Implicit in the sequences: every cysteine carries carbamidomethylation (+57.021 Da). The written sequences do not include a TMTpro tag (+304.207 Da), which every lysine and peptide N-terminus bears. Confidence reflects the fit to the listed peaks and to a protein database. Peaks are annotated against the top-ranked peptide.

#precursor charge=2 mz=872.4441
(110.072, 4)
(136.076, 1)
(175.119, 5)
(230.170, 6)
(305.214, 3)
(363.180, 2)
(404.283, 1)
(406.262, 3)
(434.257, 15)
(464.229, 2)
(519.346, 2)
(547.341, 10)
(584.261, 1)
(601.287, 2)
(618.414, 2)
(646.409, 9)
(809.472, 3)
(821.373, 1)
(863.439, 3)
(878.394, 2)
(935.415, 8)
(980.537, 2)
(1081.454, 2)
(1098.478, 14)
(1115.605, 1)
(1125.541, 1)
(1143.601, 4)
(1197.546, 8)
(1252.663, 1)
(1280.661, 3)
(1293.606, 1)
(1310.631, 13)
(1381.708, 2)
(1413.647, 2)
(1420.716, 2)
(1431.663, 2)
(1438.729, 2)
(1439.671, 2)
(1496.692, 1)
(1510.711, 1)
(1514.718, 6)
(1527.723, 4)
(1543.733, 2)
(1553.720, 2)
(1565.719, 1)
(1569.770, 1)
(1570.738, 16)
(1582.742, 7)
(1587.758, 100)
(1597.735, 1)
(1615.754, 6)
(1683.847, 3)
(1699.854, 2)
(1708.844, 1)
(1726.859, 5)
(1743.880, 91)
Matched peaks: imm. H at 110.072, imm. Y at 136.076, y1 at 175.119, tag ion at 305.214, y3 at 363.180, a1 at 406.262, b1 at 434.257, y4 at 464.229, a2 at 519.346, b2 at 547.341, y5-NH3 at 584.261, y5 at 601.287, a3 at 618.414, b3 at 646.409, b4 at 809.472, y7 at 821.373, prec-H2O^2+ at 863.439, y8 at 878.394, y9 at 935.415, b7 at 980.537, y10-NH3 at 1081.454, y10 at 1098.478, a8 at 1115.605, b8 at 1143.601, y11 at 1197.546, a9 at 1252.663, b9 at 1280.661, y12-NH3 at 1293.606, y12 at 1310.631, b10 at 1381.708, b11-H2O at 1420.716, b11 at 1438.729, b12 at 1569.770, prec at 1743.880
Peptide call: ELVYGGGYHTGMR - confident, 99%
PTMs: only the fixed ones
Precursor mass error: +0.1 ppm
Cleavages seen: 12 of 12
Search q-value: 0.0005

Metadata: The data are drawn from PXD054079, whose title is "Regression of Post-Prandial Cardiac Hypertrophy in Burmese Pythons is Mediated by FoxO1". The sample material stems from Python bivittatus. Cleavage enzyme: trypsin. For these measurements the instrument was Q Exactive HF-X. Fragments with a clear isotope pattern were recalculated as singly charged ions.